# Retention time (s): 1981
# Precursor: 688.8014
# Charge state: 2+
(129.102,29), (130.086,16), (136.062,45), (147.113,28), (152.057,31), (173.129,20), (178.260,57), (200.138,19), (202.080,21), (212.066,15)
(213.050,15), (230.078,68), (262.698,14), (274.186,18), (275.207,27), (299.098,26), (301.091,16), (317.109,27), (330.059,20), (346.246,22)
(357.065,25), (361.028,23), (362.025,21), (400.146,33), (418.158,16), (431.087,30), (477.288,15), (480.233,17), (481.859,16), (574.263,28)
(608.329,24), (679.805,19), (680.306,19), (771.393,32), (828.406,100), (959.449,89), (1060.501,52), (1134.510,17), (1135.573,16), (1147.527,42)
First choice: DNSTMGYMMAKK
Probability correct: 99%
Error: -3.8 ppm
Explained intensity: 68%
Bond coverage: 10 of 11
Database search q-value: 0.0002
Annotation: 129.102: y1-H2O; 130.086: y1-NH3; 147.113: y1; 200.138: AK internal; 202.080: a2; 212.066: b2-H2O; 213.050: b2-NH3; 230.078: b2; 275.207: y2; 299.098: b3-H2O; 317.109: b3; 346.246: y3; 400.146: b4-H2O; 418.158: b4; 477.288: y4; 480.233: y8^2; 574.263: y10^2; 608.329: y5; 679.805: p-H2O^2; 680.306: p-H2O^2 M+1; 771.393: y6; 828.406: y7; 959.449: y8; 1060.501: y9; 1147.527: y10

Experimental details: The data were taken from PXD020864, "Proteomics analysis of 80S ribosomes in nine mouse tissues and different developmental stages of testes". Species sampled: Mus musculus. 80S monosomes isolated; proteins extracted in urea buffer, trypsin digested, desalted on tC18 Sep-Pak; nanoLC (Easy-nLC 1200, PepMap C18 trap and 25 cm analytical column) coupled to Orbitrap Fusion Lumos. Sample conditions: material: testis; time: adult; extract: 80S ribosome (monosome) proteins. Cleaved with trypsin. Acquired on Orbitrap Fusion Lumos with HCD.